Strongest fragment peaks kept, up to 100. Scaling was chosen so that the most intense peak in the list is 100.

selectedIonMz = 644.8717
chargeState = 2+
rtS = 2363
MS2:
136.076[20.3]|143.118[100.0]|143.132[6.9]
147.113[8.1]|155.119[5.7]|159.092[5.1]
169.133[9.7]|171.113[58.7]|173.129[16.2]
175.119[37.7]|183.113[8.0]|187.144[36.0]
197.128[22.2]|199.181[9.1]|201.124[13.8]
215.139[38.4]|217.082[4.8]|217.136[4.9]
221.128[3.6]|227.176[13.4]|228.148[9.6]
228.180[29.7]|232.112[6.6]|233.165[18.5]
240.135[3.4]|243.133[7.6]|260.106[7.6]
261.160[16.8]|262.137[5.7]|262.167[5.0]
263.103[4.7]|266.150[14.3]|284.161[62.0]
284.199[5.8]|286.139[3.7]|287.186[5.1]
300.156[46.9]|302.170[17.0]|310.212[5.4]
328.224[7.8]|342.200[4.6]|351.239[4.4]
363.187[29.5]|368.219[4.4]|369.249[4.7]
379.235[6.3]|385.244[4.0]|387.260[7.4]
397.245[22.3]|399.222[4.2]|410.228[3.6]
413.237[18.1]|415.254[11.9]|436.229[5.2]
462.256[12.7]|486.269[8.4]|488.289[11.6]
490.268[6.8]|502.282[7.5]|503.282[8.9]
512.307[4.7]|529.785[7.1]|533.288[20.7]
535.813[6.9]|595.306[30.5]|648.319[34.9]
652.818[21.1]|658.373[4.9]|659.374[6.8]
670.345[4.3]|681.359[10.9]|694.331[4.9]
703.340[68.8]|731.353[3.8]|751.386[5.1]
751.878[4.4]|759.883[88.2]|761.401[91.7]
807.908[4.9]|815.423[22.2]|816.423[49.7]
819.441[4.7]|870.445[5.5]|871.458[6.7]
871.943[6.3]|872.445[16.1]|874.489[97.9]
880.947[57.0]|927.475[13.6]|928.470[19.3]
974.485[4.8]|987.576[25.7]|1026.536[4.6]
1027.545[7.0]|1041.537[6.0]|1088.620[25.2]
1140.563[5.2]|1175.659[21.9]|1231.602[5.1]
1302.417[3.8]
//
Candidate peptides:
  LSTILLDAVTDK 0.99
PTMs: none | Formula: C57H101N13O20 | Calculated mass: 1287.7286 Da | Precursor mass error: +0.2 ppm | Bond coverage: 11 of 11 | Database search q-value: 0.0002 | Protein match: Maestro heat like repeat family member 1 (MROH1, A0A9L0QY36) | Residues: 9-20 | Organism: Equus caballus | Residues the ladder does not order: none
Assigned peaks: 147.113 y1 | 262.137 y2 | 363.187 y3 | 462.256 y4 | 533.288 y5 | 648.319 y6 | 761.401 y7 | 874.489 y8 | 987.576 y9 | 1088.620 y10 | 1175.659 y11 | 201.124 b2 | 302.170 b3 | 415.254 b4 | 535.813 y10-H2O^2+ | 183.113 b2-H2O | 284.161 b3-H2O | 397.245 b4-H2O | 173.129 a2 | 387.260 a4 | 286.139 int(DAV) | 300.156 int(LDA) | 310.212 int(TIL-H2O) | 328.224 int(TIL) | 342.200 int(LLD) | 399.222 int(LDAV) | 413.237 int(LLDA)
Probably co-isolated: FLVGPDGVPVMR (2+), giving 175.119 y1 | 261.160 b2 | 502.282 y4 | 658.373 y6 | 870.445 y8 | 927.475 y9 | 1026.536 y10

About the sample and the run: The material is from Equus caballus. Sample details: material: spermatozoa (semen pellet). Peptides were produced with trypsin as the protease. MS/MS on Q Exactive HF, fragmentation by HCD.